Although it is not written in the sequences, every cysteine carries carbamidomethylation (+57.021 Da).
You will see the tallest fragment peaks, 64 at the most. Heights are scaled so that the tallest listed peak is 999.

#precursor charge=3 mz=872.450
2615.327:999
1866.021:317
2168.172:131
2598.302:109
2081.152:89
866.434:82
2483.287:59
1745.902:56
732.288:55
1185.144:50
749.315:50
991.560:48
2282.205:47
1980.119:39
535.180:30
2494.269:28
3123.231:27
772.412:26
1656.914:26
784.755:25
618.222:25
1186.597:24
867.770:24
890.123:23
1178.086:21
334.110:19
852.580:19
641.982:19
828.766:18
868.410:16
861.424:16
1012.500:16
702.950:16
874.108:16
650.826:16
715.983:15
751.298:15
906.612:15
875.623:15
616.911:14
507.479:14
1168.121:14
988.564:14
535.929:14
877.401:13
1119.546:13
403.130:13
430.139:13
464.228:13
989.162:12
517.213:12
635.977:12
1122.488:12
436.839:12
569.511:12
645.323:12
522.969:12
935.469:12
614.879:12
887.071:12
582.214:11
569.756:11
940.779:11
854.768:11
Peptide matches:
1) MDSNSTLPLLSFPSHKPYWVAPK 90%
PTMs: none; Formula: C122H183N29O33S; Calculated monoisotopic mass: 2614.3254 Da; Protein's organism: Flavobacterium johnsoniae; Precursor neutral mass: 2614.328 Da
Interpreted peaks:
2615.327:999 <precursor>
1866.021:317 <?>
2168.172:131 <y19>
2598.302:109 <?>
2081.152:89 <y18>
866.434:82 <precursor-H2O+++>
2483.287:59 <?>
1745.902:56 <?>
732.288:55 <b7-NH3>
1185.144:50 <y21++>
749.315:50 <b7>
991.560:48 <?>
2282.205:47 <y20>
1980.119:39 <y17>
535.180:30 <b5>
2494.269:28 <?>
3123.231:27 <?>
772.412:26 <y13++>
1656.914:26 <y14>
784.755:25 <?>
618.222:25 <b6-H2O>
1186.597:24 <b21++>
867.770:24 <?>
890.123:23 <?>
1178.086:21 <b21-NH3++>
334.110:19 <b3>
852.580:19 <?>
641.982:19 <?>
828.766:18 <y22+++>
868.410:16 <?>
861.424:16 <?>
1012.500:16 <?>
702.950:16 <?>
874.108:16 <?>
650.826:16 <?>
715.983:15 <?>
751.298:15 <?>
906.612:15 <?>
875.623:15 <?>
616.911:14 <?>
507.479:14 <?>
1168.121:14 <?>
988.564:14 <y8>
535.929:14 <?>
877.401:13 <?>
1119.546:13 <?>
403.130:13 <?>
430.139:13 <b4-H2O>
464.228:13 <?>
989.162:12 <?>
517.213:12 <?>
635.977:12 <?>
1122.488:12 <?>
436.839:12 <?>
569.511:12 <?>
645.323:12 <?>
522.969:12 <?>
935.469:12 <?>
614.879:12 <?>
887.071:12 <?>
582.214:11 <?>
569.756:11 <?>
940.779:11 <?>
854.768:11 <?>

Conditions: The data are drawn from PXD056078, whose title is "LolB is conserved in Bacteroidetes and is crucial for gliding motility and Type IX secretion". Derived from Flavobacterium johnsoniae. The proteins were cleaved with trypsin. The instrument used was timsTOF Pro.